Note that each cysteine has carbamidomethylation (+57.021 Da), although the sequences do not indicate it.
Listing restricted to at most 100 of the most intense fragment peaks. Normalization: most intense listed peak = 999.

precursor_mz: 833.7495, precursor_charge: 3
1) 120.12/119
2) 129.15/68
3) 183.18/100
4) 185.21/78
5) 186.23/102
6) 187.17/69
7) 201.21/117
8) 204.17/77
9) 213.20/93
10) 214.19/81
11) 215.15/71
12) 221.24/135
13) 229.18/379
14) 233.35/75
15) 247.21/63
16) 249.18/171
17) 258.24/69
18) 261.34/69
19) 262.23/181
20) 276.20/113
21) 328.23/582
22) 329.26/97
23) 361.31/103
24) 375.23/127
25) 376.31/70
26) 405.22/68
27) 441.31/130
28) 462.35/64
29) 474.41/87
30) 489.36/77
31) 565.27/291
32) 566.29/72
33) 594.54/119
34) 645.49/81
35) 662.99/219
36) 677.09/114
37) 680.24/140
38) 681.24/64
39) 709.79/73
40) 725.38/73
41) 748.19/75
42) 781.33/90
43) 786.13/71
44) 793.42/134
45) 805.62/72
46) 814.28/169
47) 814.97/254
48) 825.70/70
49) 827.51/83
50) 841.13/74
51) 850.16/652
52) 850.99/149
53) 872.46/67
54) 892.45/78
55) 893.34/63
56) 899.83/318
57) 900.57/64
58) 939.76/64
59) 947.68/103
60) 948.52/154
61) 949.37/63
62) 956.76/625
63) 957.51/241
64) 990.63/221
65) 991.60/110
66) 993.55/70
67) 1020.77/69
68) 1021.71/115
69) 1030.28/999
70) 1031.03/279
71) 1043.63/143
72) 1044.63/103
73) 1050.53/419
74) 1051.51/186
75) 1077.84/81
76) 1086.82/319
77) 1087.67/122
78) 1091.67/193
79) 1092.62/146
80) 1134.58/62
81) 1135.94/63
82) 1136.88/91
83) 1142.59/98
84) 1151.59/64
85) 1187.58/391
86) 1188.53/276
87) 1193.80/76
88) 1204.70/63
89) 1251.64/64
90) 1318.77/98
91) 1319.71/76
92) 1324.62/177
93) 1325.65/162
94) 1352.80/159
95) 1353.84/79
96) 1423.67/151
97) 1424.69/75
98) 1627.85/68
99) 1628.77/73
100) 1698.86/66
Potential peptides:
1) LDVLFNVAGFVHHGTVLDCEEK (confidence 99%)
Theoretical neutral mass: 2498.2264 Da; Share of listed intensity explained: 58%; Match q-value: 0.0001; From protein: Dehydrogenase/reductase SDR family member 6 (BDH2, Q9BUT1); Residues: 75-96; Stretches of unproven order: E21-K22
Peak assignments:
y2: 276.20
y3: 405.22
y4: 565.27
y5: 680.24
y6: 793.42
y7: 892.45
y8: 993.55
y9: 1050.53
y10: 1187.58
y11: 1324.62
y11(2+): 662.99
y12: 1423.67
y13(2+): 786.13
y14: 1627.85
y14(2+): 814.28
y15: 1698.86
y15(2+): 850.16
y16(2+): 899.83
y17(2+): 956.76
y18(2+): 1030.28
y19(2+): 1086.82
y21(2+): 1193.80
b2: 229.18
b3: 328.23
b4: 441.31
b4(2+): 221.24
b8: 872.46
b13(2+): 725.38
y1-18: 129.15
y2-18: 258.24
y15-18(2+): 841.13
y17-18(2+): 947.68
a2: 201.21
imm(F): 120.12
y4 13C: 566.29
y5 13C: 681.24
y9 13C: 1051.51
y10 13C: 1188.53
y11 13C: 1325.65
y12 13C: 1424.69
y14 13C: 1628.77

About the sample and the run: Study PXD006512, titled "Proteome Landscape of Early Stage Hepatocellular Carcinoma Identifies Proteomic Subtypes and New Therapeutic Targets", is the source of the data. Sample species: Homo sapiens. For digestion, trypsin was used. Run on Orbitrap Fusion, fragmented with HCD. Fragment tolerance: 0.5 m/z.